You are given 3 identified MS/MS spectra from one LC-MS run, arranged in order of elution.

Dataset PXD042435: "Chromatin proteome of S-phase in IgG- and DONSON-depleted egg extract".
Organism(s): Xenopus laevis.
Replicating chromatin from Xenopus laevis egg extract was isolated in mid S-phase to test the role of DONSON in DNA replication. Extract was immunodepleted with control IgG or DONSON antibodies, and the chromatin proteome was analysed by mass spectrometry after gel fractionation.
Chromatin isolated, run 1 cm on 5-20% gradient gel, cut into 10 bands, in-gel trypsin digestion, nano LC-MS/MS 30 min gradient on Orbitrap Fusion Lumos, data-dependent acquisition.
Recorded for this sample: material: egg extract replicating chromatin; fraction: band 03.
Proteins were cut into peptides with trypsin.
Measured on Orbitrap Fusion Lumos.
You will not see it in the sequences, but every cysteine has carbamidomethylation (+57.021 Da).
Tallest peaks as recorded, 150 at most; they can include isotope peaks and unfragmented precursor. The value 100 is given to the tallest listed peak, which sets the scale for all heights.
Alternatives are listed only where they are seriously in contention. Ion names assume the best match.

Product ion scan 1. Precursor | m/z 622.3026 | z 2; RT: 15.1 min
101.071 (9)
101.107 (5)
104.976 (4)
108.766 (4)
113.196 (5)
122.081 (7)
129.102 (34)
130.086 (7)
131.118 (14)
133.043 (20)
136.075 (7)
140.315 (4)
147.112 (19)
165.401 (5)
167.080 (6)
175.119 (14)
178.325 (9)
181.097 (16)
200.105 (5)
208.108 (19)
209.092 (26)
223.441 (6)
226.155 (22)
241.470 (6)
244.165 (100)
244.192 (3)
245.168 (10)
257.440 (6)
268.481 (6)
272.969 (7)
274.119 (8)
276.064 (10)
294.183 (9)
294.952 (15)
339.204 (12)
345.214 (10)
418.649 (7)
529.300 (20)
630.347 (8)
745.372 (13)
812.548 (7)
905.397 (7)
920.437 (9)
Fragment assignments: 244.17 = y2, 129.10 = y1-H2O, 209.09 = b2-NH3, 226.16 = y2-H2O, 529.30 = y5, 133.04 = imm. C(cam), 147.11 = y1, 208.11 = b2-H2O, 745.37 = y7, 339.20 = b3, 245.17 = y2 isotope, 276.06 = CD internal, 345.21 = y3, 101.07 = a1, 630.35 = y6, 905.40 = y8, 130.09 = y1-NH3, 101.11 = imm. K
Peptide call: QPLCDTPSTPK (confidence 99%)

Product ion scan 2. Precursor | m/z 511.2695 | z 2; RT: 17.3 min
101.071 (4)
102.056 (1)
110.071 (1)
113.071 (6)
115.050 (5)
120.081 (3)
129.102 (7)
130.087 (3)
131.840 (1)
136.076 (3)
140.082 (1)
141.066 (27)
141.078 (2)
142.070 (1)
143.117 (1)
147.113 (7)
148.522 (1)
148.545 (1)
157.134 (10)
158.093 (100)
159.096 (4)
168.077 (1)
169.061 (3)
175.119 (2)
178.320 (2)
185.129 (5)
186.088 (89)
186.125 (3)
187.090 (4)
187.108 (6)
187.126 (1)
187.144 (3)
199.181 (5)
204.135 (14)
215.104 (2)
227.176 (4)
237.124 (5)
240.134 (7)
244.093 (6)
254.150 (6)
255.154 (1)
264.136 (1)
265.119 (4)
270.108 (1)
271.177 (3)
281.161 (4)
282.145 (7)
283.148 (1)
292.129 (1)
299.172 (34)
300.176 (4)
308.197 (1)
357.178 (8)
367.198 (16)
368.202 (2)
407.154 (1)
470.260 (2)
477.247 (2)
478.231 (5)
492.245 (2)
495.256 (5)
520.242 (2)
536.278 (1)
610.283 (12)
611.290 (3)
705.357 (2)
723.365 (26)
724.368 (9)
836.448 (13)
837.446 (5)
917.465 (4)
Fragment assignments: 158.09 = a2, 186.09 = b2, 299.17 = b3, 723.37 = y6, 367.20 = y3, 204.14 = y2, 836.45 = y7, 610.28 = y5, 157.13 = AI-CO internal, 724.37 = y6 isotope, 357.18 = LDQ internal, 129.10 = y1-H2O, 147.11 = y1, 282.15 = b3-NH3, 187.11 = y2-NH3, 244.09 = DQ internal, 199.18 = IL-CO internal, 495.26 = y4, 185.13 = AI internal, 478.23 = y4-NH3, 837.45 = y7 isotope, 300.18 = b3 isotope, 281.16 = b3-H2O, 101.07 = imm. Q, 227.18 = IL internal, 159.10 = a2 isotope, 187.09 = b2 isotope, 169.06 = b2-NH3, 186.13 = y2-H2O, 130.09 = y1-NH3, 136.08 = imm. Y, 271.18 = a3, 611.29 = y5 isotope, 477.25 = y4-H2O, 520.24 = LDQY internal, 368.20 = y3 isotope, 705.36 = y6-H2O, 470.26 = ILDQ internal, 168.08 = b2-H2O, 407.15 = DQY internal, 264.14 = QY-CO internal, 292.13 = QY internal, 283.15 = b3-NH3 isotope
Peptide call: NAILDQYGK (confidence 99%)

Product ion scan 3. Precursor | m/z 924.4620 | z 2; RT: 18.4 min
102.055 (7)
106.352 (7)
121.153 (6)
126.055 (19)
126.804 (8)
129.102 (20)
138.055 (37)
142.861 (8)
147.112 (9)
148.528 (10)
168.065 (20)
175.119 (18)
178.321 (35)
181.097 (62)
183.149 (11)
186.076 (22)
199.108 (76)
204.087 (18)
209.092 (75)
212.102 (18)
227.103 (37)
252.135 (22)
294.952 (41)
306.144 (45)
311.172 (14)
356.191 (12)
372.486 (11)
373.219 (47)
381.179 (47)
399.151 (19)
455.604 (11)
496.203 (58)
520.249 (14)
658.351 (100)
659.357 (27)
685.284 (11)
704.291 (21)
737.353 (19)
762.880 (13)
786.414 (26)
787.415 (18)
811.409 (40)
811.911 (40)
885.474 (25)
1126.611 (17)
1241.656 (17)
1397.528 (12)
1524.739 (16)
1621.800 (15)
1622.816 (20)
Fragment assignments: 658.35 = y6, 199.11 = a2, 209.09 = b2-H2O, 496.20 = PPGED internal, 381.18 = PPGE internal, 373.22 = y3, 306.14 = b3-H2O, 811.41 = y15^2+, 811.91 = y15^2+ isotope, 227.10 = b2, 659.36 = y6 isotope, 786.41 = y7, 885.47 = y8, 252.14 = PPG internal, 704.29 = b7-H2O, 1622.82 = y15 isotope, 399.15 = PGED internal, 787.42 = y7 isotope, 175.12 = y1, 1241.66 = y11, 1126.61 = y10, 1524.74 = y14, 1621.80 = y15, 762.88 = y14^2+, 356.19 = y3-NH3, 102.06 = a1
Peptide call: EPPPGEDLQVQPSTPTR (confidence 99%)